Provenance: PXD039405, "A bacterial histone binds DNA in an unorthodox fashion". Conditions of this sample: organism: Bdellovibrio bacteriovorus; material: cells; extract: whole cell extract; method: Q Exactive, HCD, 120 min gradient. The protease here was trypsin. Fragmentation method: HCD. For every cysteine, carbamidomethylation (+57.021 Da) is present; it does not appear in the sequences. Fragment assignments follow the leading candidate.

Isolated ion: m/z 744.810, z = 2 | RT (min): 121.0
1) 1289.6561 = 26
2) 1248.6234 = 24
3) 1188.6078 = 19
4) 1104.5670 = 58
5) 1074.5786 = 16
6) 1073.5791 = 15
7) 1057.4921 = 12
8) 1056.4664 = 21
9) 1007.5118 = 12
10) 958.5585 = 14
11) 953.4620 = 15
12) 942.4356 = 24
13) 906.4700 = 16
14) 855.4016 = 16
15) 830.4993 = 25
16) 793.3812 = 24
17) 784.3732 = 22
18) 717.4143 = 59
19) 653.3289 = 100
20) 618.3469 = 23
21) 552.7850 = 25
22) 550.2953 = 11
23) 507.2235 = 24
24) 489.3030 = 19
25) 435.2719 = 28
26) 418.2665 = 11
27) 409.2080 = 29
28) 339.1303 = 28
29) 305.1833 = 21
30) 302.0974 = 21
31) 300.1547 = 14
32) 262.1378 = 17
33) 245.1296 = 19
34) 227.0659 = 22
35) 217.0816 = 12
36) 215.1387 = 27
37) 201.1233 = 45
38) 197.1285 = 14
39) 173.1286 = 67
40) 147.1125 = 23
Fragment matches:
y5	653.3289
y3	409.2080
internal PFFD	507.2235
y8	942.4356
y1	147.1125
y6	784.3732
b2-H2O	227.0659
y9	1056.4664
b3	302.0974
y2	262.1378
y7	855.4016
a2	217.0816
Sequence: EDGMNSAMPFFDK
Chance of being right: 99%
Alternative assignments: nothing close
Mods: none; Elemental formula: C64H93N15O22S2; Cleavages seen: 9 of 12; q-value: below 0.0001; Protein match: Adventurous gliding motility protein U (B9G79_11430, A0A1Z3N9J3); Species: Bdellovibrio bacteriovorus; Observed mass: 1487.605 Da; Stretches of unproven order: E1-G3, P9-F10